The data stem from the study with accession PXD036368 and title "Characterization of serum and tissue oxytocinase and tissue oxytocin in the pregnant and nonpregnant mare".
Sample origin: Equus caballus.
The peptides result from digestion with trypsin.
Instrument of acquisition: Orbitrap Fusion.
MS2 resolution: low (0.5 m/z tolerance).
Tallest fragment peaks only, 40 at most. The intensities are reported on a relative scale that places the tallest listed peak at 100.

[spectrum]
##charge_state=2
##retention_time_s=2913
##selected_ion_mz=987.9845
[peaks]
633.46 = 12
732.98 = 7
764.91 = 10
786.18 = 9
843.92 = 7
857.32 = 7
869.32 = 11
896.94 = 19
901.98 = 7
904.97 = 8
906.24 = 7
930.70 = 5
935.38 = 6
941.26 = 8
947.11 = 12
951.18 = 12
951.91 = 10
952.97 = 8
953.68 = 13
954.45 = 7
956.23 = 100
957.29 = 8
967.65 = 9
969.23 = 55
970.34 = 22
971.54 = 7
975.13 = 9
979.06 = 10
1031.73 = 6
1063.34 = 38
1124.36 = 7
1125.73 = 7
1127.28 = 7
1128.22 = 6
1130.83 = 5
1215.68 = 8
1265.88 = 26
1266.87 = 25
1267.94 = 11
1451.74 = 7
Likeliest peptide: FLADFRDLTSWVTEM[Oxidation]K
How sure: 60%
Matched peaks: 764.91 y12^2+; 979.06 precursor-18^2+; 1451.74 b12